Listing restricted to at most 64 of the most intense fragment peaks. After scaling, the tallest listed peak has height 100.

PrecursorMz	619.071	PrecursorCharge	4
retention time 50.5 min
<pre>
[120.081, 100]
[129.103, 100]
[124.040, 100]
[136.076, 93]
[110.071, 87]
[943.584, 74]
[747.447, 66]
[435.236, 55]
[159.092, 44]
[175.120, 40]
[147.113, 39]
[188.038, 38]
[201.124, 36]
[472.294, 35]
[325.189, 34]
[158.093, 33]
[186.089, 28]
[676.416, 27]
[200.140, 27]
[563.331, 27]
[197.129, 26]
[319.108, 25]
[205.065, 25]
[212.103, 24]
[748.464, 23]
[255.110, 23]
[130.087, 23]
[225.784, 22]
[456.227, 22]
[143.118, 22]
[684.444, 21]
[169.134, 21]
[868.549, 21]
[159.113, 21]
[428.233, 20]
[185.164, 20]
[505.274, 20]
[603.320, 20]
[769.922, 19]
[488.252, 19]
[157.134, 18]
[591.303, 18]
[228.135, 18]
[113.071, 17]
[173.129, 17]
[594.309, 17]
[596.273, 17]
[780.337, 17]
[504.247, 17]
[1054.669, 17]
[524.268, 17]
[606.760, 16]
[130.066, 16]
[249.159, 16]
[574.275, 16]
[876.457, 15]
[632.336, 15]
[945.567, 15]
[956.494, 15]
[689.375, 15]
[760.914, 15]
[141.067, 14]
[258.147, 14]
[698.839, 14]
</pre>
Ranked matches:
1. GM(+15.99)NAWLFVHTEEVPVALKPYR [90%]
Molecular formula: C115H173N29O30S | Cleavages seen: 9 of 20 | Order not shown by the fragments: G1-M2, A4-V8, H9-V13, P14-V15, P19-Y20
Ions assigned:
120.081	Imm-F
136.076	Imm-Y
110.071	Imm-H
747.447	y6
435.236	y3
159.092	Imm-W
175.120	y1
472.294	y8++
158.093	y1-NH3
186.089	int NA
676.416	y5
563.331	y4
197.129	int VP
319.108	b3
205.065	b2
255.110	b3-CH4SO
169.134	int VP-CO
769.922	y13++
760.914	y13-H2O++
141.067	b2-CH4SO

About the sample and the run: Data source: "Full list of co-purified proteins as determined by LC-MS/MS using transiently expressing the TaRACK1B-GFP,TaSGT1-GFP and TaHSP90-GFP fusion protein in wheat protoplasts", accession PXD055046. The origin of the sample is Triticum aestivum. Proteolysis: trypsin. Acquired with HCD fragmentation.